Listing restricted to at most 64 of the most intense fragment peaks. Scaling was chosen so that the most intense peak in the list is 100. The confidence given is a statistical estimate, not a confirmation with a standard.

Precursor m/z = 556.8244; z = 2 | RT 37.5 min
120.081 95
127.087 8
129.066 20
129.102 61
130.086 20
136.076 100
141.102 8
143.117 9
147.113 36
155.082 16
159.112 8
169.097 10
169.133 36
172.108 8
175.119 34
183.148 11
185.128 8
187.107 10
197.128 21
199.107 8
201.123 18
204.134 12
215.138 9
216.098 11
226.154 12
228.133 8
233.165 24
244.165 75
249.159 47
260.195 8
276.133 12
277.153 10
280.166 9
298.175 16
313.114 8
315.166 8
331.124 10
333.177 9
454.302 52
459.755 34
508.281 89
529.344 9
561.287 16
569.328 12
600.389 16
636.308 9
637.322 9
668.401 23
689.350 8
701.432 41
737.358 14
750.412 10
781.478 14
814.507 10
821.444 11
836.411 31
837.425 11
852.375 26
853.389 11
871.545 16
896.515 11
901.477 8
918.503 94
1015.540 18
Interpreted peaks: 175.119 is y1 | 529.344 is y5 | 600.389 is y6 | 701.432 is y7 | 814.507 is y8 | 871.545 is y9 | 637.322 is b8-H2O
Call: SGPGLTAAVIAR
Chance of being right: 90%
Formula: C48H85N15O15; Monoisotopic mass: 1111.6350 Da; Intensity explained: 9%; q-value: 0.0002
Probably mixed in: AGSDLVDPLPK, charge 2, m/z 556.30; its peaks: 129.066 is b2 | 147.113 is y1 | 216.098 is b3 | 244.165 is y2 | 331.124 is b4 | 454.302 is y4 | 569.328 is y5 | 668.401 is y6 | 781.478 is y7 | 896.515 is y8

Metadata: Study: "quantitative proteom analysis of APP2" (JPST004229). Species sampled: Arabidopsis thaliana. The study examines how Rubisco large subunit (RbcL) in Arabidopsis is processed at its N-terminus by chloroplast aminopeptidases (MetAP1C, AMPP2) and the acetyltransferase GNAT7. It asks how disrupting this pathway affects Rubisco assembly, stimulation and stability. This dataset is a quantitative proteome analysis related to AMPP2. The peptides result from digestion with trypsin. Instrument used: Orbitrap Exploris 480. Fragmentation used: HCD.